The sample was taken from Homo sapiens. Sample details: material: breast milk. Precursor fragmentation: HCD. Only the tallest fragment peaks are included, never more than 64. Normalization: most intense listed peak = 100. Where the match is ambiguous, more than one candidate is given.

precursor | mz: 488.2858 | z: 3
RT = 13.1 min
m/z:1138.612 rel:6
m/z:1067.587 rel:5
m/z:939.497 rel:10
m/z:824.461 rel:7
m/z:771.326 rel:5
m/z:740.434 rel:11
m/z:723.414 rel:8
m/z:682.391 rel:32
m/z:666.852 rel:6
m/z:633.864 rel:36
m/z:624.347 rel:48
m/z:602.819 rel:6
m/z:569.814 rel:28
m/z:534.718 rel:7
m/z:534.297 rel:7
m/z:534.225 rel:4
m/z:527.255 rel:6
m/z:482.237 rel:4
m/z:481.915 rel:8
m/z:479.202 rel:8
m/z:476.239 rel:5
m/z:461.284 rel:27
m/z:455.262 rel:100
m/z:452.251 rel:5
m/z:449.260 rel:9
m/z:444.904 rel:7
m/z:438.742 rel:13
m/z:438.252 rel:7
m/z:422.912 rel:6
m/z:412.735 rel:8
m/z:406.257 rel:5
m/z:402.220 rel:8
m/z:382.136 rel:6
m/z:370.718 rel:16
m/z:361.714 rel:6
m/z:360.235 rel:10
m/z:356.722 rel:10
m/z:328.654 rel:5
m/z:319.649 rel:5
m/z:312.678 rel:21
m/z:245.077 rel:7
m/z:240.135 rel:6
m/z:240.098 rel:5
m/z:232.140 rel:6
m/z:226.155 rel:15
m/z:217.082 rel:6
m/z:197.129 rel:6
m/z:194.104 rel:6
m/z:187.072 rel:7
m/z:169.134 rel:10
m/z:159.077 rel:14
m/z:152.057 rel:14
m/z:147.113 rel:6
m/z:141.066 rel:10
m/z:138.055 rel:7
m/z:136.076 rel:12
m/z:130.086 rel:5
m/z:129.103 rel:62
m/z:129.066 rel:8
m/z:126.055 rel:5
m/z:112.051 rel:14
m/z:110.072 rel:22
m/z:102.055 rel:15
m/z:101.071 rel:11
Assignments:
| m/z | ion |
|---|---|
| 232.140 | y2 |
| 360.235 | y3 |
| 461.284 | y4 |
| 624.347 | y5 |
| 312.678 | y5++ |
| 723.414 | y6 |
| 824.461 | y7 |
| 412.735 | y7++ |
| 939.497 | y8 |
| 1067.587 | y9 |
| 534.297 | y9++ |
| 1138.612 | y10 |
| 569.814 | y10++ |
| 633.864 | y11++ |
| 422.912 | y11+++ |
| 682.391 | y12++ |
| 455.262 | y12+++ |
| 197.129 | b2 |
| 740.434 | b7 |
| 370.718 | b7++ |
| 361.714 | b7-H2O++ |
| 169.134 | a2 |
| 136.076 | imm(Y) |
First choice: VPKAKDTVYTKGR (99%)
Modifications: none; Theoretical neutral mass: 1461.8304 Da; Precursor error: +3.6 ppm; Share of listed intensity explained: 52%; Protein match: Beta-casein (CSN2, P05814); Order taken from the database: G12-R13